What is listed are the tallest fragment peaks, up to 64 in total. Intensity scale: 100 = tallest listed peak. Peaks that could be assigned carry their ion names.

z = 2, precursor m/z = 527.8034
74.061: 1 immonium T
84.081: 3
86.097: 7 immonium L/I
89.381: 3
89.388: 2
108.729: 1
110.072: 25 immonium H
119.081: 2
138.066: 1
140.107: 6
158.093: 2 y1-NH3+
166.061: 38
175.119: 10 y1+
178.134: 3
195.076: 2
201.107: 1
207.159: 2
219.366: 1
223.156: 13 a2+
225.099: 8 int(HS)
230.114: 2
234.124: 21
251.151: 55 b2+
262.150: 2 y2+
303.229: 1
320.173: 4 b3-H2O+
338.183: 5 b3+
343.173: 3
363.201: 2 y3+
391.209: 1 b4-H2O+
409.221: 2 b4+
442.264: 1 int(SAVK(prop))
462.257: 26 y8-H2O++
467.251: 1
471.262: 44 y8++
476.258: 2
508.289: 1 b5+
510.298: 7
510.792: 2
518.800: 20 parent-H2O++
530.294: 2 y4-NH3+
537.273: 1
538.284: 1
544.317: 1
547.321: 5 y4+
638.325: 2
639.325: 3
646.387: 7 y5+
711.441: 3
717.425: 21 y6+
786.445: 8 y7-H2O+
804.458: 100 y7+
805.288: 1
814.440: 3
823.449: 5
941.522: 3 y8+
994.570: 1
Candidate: IHSAVK(prop)TSR [0.90]
PTMs: propionylation on K6; Formula: C45H79N15O14; Error: -0.8 ppm; Matched intensity: 75%; Bond coverage: 8 of 8; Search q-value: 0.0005; Organism: Homo sapiens; Observed mass: 1053.592 Da

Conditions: Derived from Homo sapiens. Sample conditions: strain: U2OS; material: cells (histone gel bands from total extract). Digest: trypsin. Mass spectrometer: Q Exactive HF. Fragmentation method: HCD.